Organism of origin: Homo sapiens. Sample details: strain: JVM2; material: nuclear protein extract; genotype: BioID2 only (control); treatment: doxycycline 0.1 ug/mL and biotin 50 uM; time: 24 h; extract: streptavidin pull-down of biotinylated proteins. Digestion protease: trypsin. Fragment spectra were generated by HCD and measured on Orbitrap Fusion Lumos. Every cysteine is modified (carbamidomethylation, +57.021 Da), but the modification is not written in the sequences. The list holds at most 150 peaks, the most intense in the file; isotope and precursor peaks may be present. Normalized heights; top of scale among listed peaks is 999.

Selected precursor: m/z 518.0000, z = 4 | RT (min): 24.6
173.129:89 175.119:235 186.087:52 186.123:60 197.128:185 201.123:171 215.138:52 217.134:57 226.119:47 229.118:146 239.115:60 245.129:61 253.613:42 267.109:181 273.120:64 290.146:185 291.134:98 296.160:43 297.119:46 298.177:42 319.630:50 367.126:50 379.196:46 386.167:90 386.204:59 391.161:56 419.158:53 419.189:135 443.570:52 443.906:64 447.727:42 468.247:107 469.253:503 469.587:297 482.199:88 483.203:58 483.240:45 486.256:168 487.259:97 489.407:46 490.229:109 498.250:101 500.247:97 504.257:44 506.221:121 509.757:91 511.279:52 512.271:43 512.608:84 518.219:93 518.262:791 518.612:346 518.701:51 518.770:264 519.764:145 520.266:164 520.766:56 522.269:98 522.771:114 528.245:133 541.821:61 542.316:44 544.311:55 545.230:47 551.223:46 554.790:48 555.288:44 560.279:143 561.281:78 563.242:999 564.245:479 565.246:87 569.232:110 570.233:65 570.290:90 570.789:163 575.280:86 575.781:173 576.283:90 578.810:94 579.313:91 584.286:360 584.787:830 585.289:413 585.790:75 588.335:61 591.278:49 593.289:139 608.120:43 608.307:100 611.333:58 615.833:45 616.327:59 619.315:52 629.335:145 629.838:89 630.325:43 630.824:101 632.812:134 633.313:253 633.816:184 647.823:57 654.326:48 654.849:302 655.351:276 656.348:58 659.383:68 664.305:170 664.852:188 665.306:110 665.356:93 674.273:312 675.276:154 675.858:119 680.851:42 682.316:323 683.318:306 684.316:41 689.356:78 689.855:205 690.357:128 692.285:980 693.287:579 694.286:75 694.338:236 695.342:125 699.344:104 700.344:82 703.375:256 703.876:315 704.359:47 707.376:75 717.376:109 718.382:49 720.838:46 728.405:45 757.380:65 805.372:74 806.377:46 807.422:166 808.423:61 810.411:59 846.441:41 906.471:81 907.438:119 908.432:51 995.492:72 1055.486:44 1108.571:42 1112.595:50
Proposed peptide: HESGASIKIDEPLEGSEDR (firm, 99%)
Calculated monoisotopic mass: 2067.9709 Da; Error: +0.0 ppm; Matched intensity: 36%; Cleavages seen: 14 of 18; Protein match: Heterogeneous nuclear ribonucleoprotein K (HNRNPK, P61978); Residues: 415-433; Taxon: Homo sapiens; Precursor neutral mass: 2067.971 Da; Order not shown by the fragments: H1-E2, S3-A5, I9-D10
Ions assigned:
ion	m/z
y(1)	175.119
y(2)	290.146
y(3)	419.189
y(4)	506.221
y(4)++	253.613
y(5)	563.242
y(6)	692.285
y(7)	805.372
y(12)++	694.338
b(2)	267.109
b(5)	482.199
b(6)	569.232
b(7)	682.316
b(8)	810.411
b(10)++	519.764
b(11)++	584.286
b(12)++	632.812
b(13)++	689.356
y(2)-NH3	273.120
y(5)-H2O	545.230
y(6)-H2O	674.273
b(6)-H2O	551.223
b(7)-H2O	664.305
b(9)-NH3	906.471
b(11)-H2O++	575.280
a(2)	239.115
int KIDE	486.256
b(5) isotope	483.203
int KIDE isotope	487.259
b(10)++ isotope	520.266
b(10)++ 2nd isotope	520.766
y(5) isotope	564.245
y(5) 2nd isotope	565.246
b(6) isotope	570.233
b(7)-H2O isotope	665.306
y(6)-H2O isotope	675.276
y(6) isotope	693.287
y(6) 2nd isotope	694.286
y(7) isotope	806.377